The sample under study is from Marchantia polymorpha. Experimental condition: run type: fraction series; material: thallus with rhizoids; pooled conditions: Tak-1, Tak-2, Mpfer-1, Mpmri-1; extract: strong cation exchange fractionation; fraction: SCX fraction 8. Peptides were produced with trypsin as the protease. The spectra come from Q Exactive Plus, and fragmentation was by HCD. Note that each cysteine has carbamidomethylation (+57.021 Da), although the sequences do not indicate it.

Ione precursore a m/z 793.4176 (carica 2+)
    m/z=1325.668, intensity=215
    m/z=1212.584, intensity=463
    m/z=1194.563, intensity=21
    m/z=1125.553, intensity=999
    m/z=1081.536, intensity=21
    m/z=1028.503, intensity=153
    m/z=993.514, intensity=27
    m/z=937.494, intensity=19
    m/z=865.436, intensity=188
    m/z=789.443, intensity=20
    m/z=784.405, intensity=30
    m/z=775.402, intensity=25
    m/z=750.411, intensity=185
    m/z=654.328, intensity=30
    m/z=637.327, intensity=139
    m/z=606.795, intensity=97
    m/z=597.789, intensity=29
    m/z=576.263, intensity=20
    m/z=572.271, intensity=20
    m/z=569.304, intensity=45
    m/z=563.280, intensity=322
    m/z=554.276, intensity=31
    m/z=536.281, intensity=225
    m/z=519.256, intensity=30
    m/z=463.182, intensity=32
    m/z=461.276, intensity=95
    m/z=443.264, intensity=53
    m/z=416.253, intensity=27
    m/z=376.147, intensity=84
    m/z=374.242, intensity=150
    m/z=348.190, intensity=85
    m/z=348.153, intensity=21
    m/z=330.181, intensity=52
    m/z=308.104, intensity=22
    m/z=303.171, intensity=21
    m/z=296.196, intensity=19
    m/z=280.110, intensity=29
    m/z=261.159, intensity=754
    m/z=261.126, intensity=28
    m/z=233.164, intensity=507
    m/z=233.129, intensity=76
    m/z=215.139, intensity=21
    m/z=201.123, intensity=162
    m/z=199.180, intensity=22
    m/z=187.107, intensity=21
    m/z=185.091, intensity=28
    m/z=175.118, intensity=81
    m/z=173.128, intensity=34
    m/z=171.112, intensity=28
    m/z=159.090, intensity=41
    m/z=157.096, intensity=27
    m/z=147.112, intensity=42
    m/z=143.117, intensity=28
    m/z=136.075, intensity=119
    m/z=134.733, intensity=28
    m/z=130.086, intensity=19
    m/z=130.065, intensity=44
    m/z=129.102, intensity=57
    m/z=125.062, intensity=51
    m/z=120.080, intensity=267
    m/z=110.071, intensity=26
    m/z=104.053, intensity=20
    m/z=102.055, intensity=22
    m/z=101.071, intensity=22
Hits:
#1 LFLSPYDLTPTYR: 99%
Chemical formula: C76H112N16O21
Calculated mass: 1584.8188 Da
Share of listed intensity explained: 87%
Bonds covered: 9 of 12
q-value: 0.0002
Peaks accounted for: imm. F at 120.08; imm. Y at 136.08; internal-SP-CO at 157.10; internal-LS-CO at 173.13; y1 at 175.12; internal-SP at 185.09; internal-LS at 201.12; internal-LT at 215.14; a2 at 233.16; b2 at 261.16; internal-FLS-H2O at 330.18; internal-SPY at 348.15; internal-FLS at 348.19; b3 at 374.24; internal-PYD at 376.15; b4-H2O at 443.26; b4 at 461.28; internal-SPYD at 463.18; y4-NH3 at 519.26; y4 at 536.28; y9-H2O++ at 554.28; y9++ at 563.28; y10-H2O++ at 597.79; y10++ at 606.80; y5 at 637.33; y11-H2O++ at 654.33; y6 at 750.41; prec-H2O++ at 784.41; y7 at 865.44; y8 at 1028.50; y9 at 1125.55; y10-H2O at 1194.56; y10 at 1212.58; y11 at 1325.67